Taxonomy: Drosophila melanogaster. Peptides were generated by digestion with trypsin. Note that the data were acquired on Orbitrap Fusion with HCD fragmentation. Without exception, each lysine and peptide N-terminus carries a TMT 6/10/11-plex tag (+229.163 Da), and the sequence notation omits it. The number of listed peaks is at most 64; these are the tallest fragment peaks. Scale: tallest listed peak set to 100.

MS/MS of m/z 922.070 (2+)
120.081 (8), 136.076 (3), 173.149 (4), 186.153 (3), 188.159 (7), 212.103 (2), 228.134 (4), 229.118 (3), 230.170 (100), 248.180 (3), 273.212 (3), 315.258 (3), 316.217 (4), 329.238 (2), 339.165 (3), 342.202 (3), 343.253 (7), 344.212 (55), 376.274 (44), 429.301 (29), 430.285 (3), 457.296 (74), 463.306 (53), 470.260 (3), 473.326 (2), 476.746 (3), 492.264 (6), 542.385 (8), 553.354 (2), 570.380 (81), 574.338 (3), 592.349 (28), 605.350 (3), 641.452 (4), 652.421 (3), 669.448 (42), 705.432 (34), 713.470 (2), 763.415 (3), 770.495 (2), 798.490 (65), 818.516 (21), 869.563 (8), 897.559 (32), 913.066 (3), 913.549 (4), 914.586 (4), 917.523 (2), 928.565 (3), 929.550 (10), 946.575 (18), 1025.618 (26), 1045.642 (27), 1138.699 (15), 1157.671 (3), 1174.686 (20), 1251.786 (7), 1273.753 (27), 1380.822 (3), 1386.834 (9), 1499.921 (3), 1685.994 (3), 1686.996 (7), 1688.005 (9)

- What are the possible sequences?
  NLLVEVQLLESK
P(correct): 99%

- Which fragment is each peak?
    228.134 internal VQ
  229.118 internal VE
  230.170 cleaved tag
  316.217 a1+
  342.202 internal LVE
  344.212 b1+
  376.274 y1+
  429.301 a2+
  457.296 b2+
  463.306 y2+
  470.260 internal EVQL
  542.385 a3+
  553.354 b3-NH3+
  570.380 b3+
  574.338 y3-H2O+
  592.349 y3+
  641.452 a4+
  652.421 b4-NH3+
  669.448 b4+
  705.432 y4+
  770.495 a5+
  798.490 b5+
  818.516 y5+
  869.563 a6+
  897.559 b6+
  913.066 p-H2O++
  913.549 p-NH3++
  928.565 y6-H2O+
  929.550 y6-NH3+
  946.575 y6+
  1025.618 b7+
  1045.642 y7+
  1138.699 b8+
  1174.686 y8+
  1251.786 b9+
  1273.753 y9+
  1380.822 b10+
  1386.834 y10+
  1499.921 y11+

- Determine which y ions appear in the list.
  y1, y2, y3, y4, y5, y6, y7, y8, y9, y10 and y11.

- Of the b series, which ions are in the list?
  b1, b2, b3, b4, b5, b6, b7, b8, b9 and b10.

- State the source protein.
  26S proteasome non-ATPase regulatory subunit 11 (Rpn6, Q7KLV9), residues 164 to 175.

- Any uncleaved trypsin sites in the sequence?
  No missed cleavages.